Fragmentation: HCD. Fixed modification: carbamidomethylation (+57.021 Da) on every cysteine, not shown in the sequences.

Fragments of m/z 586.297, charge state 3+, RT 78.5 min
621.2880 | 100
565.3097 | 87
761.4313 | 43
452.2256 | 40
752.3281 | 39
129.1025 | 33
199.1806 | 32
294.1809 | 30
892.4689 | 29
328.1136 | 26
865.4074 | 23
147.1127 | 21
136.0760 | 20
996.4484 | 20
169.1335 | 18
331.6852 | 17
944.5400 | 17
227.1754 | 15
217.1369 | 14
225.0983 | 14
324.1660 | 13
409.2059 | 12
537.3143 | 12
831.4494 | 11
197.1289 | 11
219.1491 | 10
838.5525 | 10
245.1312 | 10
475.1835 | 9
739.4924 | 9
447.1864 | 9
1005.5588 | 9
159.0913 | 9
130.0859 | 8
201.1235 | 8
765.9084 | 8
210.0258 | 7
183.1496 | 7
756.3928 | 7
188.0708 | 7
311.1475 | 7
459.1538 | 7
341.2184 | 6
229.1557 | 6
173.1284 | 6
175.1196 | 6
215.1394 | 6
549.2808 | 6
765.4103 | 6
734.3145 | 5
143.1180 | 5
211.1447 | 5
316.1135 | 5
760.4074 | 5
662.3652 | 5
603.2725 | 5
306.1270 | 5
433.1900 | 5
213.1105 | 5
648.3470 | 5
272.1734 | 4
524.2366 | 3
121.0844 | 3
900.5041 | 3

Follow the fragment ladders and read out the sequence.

The precursor m/z of 586.297 at charge 3+ translates to a neutral mass of 1755.869 Da.

Here is the y series, read from the C-terminus and starting from water plus a proton (19.018):
y1 147.1127: +128.0949 = K
y2 294.1809: +147.0682 = F
y3 409.2059: +115.0250 = D
y4 524.2366: +115.0307 = D
y5 621.2880: +97.0514 = P
y6 752.3281: +131.0401 = M
y7 865.4074: +113.0793 = L/I
y8 996.4484: +131.0410 = M
Difference between MH+ and the last y ion: 760.43 = an open gap

b series, read from the N-terminus, beginning at a proton (1.007):
b2 225.0983: +224.0910 = a mass that would fit H + S
b3 324.1660: +99.0677 = V
b4 452.2256: +128.0596 = Q
b5 565.3097: +113.0841 = L/I
b6 662.3652: +97.0555 = P
b7 761.4313: +99.0661 = V
b8 892.4689: +131.0376 = M
b9 1005.5588: +113.0899 = L/I

Putting the steps together: (224.0910 Da)VQLPVMLMPDDFK. This is not a full sequence. L is written for L/I.

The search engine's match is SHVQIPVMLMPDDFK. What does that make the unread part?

SH weighs 224.091, for the gap of 224.0910.
The whole peptide comes to 1755.869 Da, against 1755.869 measured.

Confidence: secure
Explained peaks: 621.2880 is y5, 565.3097 is b5, 761.4313 is b7, 452.2256 is b4, 752.3281 is y6, 129.1025 is y1-H2O, 294.1809 is y2, 892.4689 is b8, 328.1136 is internal-PDD, 865.4074 is y7, 147.1127 is y1, 996.4484 is y8, 169.1335 is internal-PV-CO, 331.6852 is b6++, 217.1369 is internal-ML-CO, 225.0983 is b2, 324.1660 is b3, 409.2059 is y3, 537.3143 is a5, 197.1289 is internal-PV, 245.1312 is internal-ML, 475.1835 is internal-PDDF, 1005.5588 is b9, 130.0859 is y1-NH3, 183.1496 is internal-IP-CO, 311.1475 is y5++, 459.1538 is internal-MPDD, 341.2184 is internal-VQI, 734.3145 is y6-H2O, 211.1447 is internal-IP, 662.3652 is b6, 603.2725 is y5-H2O, 524.2366 is y4